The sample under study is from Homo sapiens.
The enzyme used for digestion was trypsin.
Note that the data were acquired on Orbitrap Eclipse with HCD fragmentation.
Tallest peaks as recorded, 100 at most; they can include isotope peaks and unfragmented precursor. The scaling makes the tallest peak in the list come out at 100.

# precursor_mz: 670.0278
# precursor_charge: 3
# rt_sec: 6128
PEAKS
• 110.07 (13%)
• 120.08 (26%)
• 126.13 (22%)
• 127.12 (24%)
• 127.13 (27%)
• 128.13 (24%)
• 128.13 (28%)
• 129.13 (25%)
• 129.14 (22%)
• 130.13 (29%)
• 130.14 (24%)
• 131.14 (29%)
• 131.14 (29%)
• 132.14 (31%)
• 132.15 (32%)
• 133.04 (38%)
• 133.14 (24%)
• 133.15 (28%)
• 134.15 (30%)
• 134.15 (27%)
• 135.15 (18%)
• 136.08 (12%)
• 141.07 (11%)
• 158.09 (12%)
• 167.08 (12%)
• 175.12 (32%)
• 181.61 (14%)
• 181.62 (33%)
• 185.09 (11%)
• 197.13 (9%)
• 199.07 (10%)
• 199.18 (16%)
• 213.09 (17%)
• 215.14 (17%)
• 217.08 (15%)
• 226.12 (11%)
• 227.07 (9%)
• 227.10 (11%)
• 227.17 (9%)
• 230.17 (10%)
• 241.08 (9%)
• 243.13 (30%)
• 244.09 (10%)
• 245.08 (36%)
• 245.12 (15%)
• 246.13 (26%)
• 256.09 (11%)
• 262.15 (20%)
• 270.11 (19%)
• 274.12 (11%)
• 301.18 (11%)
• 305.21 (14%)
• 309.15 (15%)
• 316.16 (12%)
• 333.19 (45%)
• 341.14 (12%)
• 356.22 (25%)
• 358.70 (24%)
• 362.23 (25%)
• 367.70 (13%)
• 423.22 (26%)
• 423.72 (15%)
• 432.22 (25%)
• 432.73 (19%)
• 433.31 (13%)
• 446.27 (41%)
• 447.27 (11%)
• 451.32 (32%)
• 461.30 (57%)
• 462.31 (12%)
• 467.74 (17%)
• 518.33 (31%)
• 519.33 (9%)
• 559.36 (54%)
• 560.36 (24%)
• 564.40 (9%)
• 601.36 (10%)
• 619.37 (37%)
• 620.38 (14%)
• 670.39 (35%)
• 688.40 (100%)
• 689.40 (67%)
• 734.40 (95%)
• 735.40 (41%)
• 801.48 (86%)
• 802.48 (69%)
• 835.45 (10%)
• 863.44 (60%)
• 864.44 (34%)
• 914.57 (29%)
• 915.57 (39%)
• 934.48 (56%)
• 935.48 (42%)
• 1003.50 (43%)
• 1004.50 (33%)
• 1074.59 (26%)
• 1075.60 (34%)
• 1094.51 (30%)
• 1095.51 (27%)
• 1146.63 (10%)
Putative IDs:
1. [TMTpro]-GVGTDEAC[Carbamidomethyl]LIEILASR (near certain, 99%)
Formula: C79[13C]7H147N21[15N]2O29S | Theoretical neutral mass: 2007.0631 Da | Backbone bonds with an ion: 15 of 15 | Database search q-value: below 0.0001 | Source protein: Annexin A11 (ANXA11, P50995) | Protein positions: 287-302 | Order not fixed by the main ion series: none
Explained peaks: y6+ 688.40, b5+ 734.40, y7+ 801.48, y7+ isotope 802.48, y6+ isotope 689.40, b6+ 863.44, b2+ 461.30, b7+ 934.48, y5+ 559.36, y3+ 333.19, b7+ isotope 935.48, b5+ isotope 735.40, y4+ 446.27, immonium C(cam) 133.04, b4+ 619.37, int DE 245.08, b6+ isotope 864.44, y9+ isotope 1075.60, reporter ion 132.15, y1+ 175.12, reporter ion 132.14, b3+ 518.33, int IE 243.13, b8+ 1094.51, reporter ion 134.15, reporter ion 131.14, reporter ion 131.14, reporter ion 130.13, y8+ 914.57, reporter ion 128.13, reporter ion 133.15, reporter ion 134.15, b8+ isotope 1095.51, reporter ion 127.13, int C[Carbamidomethyl]L-CO 246.13, y9+ 1074.59, b1+ 362.23, int LIE 356.22, reporter ion 129.13, reporter ion 133.14, reporter ion 130.14, y5+ isotope 560.36, reporter ion 128.13, reporter ion 127.12, reporter ion 126.13, reporter ion 129.14, y2+ 262.15, reporter ion 135.15, int IE-CO 215.14, int LI-CO 199.18, int TD 217.08, y2-NH3+ 245.12, whole tag 305.21, b4+ isotope 620.38, a2+ 433.31, b2+ isotope 462.31, y3-NH3+ 316.16, y1-NH3+ 158.09, int C[Carbamidomethyl]L 274.12, y4+ isotope 447.27, b4-H2O+ 601.36, int TD-H2O 199.07, a6+ 835.45, int LI 227.17, int DE-H2O 227.07, b3+ isotope 519.33